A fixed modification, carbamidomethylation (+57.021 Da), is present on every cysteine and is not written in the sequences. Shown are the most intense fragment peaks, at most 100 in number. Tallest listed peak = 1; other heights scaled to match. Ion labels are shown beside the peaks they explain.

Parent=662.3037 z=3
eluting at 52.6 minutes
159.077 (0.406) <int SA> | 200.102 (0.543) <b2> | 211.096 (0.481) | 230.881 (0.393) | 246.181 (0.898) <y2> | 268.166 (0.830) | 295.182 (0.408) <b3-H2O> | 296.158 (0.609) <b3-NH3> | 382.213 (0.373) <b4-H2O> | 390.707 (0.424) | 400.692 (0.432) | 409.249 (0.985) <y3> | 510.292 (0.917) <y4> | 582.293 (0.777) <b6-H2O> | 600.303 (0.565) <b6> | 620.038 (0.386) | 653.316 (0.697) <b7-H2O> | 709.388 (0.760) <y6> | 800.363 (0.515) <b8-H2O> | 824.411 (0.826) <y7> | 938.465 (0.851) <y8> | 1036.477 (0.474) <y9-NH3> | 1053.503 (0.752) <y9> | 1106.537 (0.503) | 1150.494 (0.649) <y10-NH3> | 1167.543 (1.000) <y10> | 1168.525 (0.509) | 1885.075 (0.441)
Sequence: QAISAEAM[Oxidation]NDNDAQTYVK
ID confidence: 99%
Modifications: oxidation on M8
Formula: C81H129N23O33S
Bond coverage: 10 of 17
From protein: cAMP-dependent protein kinase regulatory subunit (BV898_05884, A0A1W0WY07)
Neutral mass: 1983.889 Da
Stretches of unproven order: Q1-A2, I3-E6, A7-M8, A13-Q14, V17-K18

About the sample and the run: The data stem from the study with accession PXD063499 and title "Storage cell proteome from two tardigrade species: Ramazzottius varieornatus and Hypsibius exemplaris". Species in the dataset: Ramazzottius varieornatus and Hypsibius exemplaris. Recorded for this sample: material: storage cells; treatment: starved 48 h. The protein sample was treated with trypsin for digestion. The mass spectrometer used was Orbitrap Exploris 480, with HCD as the fragmentation method.